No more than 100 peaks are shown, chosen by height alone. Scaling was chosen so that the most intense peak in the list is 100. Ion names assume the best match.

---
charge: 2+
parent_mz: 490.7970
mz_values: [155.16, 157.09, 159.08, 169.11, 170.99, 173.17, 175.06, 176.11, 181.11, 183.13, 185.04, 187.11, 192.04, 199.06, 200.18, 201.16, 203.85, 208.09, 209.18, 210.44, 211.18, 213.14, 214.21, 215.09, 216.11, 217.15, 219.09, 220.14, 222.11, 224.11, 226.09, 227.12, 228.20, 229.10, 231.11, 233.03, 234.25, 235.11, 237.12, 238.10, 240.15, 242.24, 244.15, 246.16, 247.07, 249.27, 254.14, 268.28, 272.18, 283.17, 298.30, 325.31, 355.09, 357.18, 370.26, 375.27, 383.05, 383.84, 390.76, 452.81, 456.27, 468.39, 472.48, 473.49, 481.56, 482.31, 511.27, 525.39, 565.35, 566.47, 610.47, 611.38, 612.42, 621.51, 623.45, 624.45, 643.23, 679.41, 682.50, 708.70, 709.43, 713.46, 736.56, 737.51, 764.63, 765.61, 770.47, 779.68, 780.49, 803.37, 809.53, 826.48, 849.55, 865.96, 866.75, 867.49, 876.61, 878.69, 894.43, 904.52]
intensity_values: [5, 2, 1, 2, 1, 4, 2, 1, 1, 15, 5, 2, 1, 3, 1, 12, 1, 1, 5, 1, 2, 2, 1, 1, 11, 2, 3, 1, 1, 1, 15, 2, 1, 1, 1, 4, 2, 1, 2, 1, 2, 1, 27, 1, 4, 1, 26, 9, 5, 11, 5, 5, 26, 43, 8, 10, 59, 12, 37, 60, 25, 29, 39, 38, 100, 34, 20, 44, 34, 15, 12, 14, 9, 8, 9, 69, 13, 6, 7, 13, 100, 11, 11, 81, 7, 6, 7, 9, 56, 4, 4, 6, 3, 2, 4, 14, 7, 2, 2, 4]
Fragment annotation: 155.16 [y1]; 173.17 [a2]; 183.13 [b2-H2O]; 201.16 [b2]; 244.15 [a3]; 254.14 [b3-H2O]; 268.28 [y2]; 272.18 [b3]; 390.76 [y7++]; 456.27 [b5]; 481.56 [parent-H2O++]; 525.39 [y4]; 709.43 [y6]; 713.46 [b7]; 780.49 [y7]; 809.53 [b8-NH3]; 826.48 [b8]; 849.55 [y8-H2O]; 867.49 [y8]
Likeliest peptide: ISALAEQLK[Label:13C(6)15N(2)]
How sure: near certain
PTMs: a heavy SILAC label on K9 | Theoretical neutral mass: 979.5793 Da | Error: +0.1 ppm | Bonds covered: 6 of 8 | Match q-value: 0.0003 | From protein: Staphylopine synthase (cntM, A0A0H3JT80) | Location: 186-194 | Organism: Staphylococcus aureus

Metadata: Material from Staphylococcus aureus subsp. aureus str. Newman was analysed. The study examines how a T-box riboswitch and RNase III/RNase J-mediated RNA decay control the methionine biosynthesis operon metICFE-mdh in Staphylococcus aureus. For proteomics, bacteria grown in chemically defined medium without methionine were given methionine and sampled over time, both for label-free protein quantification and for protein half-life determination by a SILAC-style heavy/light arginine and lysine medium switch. Conditions of this sample: strain: Newman; material: cells; medium: chemically defined medium without methionine; treatment: methionine addition after methionine deprivation; dose: 10 mM methionine. Protease: trypsin. Fragment m/z values are accurate only to about 0.5.